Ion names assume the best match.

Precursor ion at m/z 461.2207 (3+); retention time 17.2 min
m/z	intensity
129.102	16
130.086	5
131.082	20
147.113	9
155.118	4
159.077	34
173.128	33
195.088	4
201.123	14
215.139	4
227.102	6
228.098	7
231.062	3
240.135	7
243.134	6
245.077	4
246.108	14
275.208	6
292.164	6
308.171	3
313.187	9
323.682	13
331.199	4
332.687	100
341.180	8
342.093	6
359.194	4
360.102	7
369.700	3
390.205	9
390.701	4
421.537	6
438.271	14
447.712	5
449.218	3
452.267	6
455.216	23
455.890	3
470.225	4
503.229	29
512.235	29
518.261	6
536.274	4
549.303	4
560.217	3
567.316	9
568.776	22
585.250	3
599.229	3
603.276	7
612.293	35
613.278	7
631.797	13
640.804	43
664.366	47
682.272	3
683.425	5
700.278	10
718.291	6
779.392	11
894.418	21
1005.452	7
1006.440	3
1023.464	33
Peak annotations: {"129.102": "y1-H2O", "130.086": "y1-NH3", "131.082": "a2", "147.113": "y1", "159.077": "b2", "173.128": "SI-CO internal", "201.123": "SI internal", "215.139": "IE-CO internal", "227.102": "PE internal", "228.098": "b3-H2O", "231.062": "DD internal", "243.134": "IE internal", "245.077": "ED internal", "246.108": "b3", "275.208": "y2", "292.164": "YK internal", "323.682": "y5-H2O(2+)", "331.199": "a4", "332.687": "y5(2+)", "341.180": "b4-H2O", "342.093": "EDD-H2O internal", "359.194": "b4", "360.102": "EDD internal", "390.205": "y6(2+)", "438.271": "y3", "447.712": "y7(2+)", "455.216": "prec-H2O(3+)", "470.225": "b5-H2O", "503.229": "y8-H2O(2+)", "512.235": "y8(2+)", "518.261": "PEYK internal", "549.303": "y4-H2O", "567.316": "y4", "568.776": "y9(2+)", "585.250": "b6-H2O", "612.293": "y10(2+)", "631.797": "y11-H2O(2+)", "640.804": "y11(2+)", "664.366": "y5", "700.278": "b7-H2O", "718.291": "b7", "779.392": "y6", "894.418": "y7", "1005.452": "y8-H2O", "1006.440": "y8-NH3", "1023.464": "y8"}
Likeliest peptide: TGSIEDDPEYKK [0.99]
Formula: C59H92N14O24 | Calculated monoisotopic mass: 1380.6409 Da | Mass error: -0.4 ppm | Residues the ladder does not order: none

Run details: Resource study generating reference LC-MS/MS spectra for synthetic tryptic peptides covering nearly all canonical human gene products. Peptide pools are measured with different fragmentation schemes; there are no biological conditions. The sample: run type: standard. Frag. method: HCD. Material: synthetic peptides.